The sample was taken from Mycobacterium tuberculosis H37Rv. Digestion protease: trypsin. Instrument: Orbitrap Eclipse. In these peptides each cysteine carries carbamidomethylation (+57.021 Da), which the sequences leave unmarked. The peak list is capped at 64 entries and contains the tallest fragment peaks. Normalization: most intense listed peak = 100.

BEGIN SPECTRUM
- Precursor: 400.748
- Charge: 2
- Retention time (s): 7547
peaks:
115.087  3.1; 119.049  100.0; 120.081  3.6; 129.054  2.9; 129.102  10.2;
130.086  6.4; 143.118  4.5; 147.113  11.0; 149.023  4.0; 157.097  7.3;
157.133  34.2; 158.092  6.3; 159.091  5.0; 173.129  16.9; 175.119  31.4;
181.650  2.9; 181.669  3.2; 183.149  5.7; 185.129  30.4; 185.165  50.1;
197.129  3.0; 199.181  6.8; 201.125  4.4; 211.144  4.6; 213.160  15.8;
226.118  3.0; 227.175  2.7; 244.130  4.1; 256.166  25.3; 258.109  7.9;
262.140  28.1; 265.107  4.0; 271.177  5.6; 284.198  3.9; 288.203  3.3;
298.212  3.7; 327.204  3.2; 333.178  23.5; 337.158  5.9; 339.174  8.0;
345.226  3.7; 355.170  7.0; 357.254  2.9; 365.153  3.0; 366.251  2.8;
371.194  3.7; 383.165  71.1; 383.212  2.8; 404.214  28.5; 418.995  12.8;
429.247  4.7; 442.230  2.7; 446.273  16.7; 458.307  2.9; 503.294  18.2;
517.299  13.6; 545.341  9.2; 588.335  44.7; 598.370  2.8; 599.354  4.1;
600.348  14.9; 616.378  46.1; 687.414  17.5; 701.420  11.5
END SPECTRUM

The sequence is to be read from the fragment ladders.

Charge 2+ and m/z 400.748 put the neutral mass of the precursor at 799.481 Da.

y ladder from the C-terminus, baseline water + proton = 19.018:
y1 147.113: +128.095 = K
y2 262.140: +115.027 = D
y3 333.178: +71.038 = A
y4 404.214: +71.036 = A
y5 517.299: +113.085 = L/I
y6 588.335: +71.036 = A
y7 701.420: +113.085 = L/I
Delta (MH+ - last y): 99.07 = V

The b ladder begins at 1.007 (a proton) and is read from the N-terminus:
b2 213.160: +212.153 = tentatively L/I + V, order unknown
b3 284.198: +71.038 = A

Peptide: VLALAADK | calculated mass: 799.480 Da. Note that the steps do not separate L from I.

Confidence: 99%
Ions assigned: y1 +K = 147.11; y2 +D = 262.14; y3 +A = 333.18; y4 +A = 404.21; y5 +L = 517.30; y6 +A = 588.34; y7 +L = 701.42; b2 +VL = 213.16; b3 +A = 284.20; y1-H2O = 129.10; y1-NH3 = 130.09; y2-H2O = 244.13; a2 = 185.17; internal AAD = 258.11; internal LAL = 298.21; internal ALAA = 327.20; internal LAAD = 371.19
Likely interfering peptide: LAAVTGLR (2+, m/z 400.75): y1 = 175.12; b2 = 185.13; b3 = 256.17; y2 = 288.20; y3 = 345.23; y4 = 446.27; y5 = 545.34; y6 = 616.38; y7 = 687.41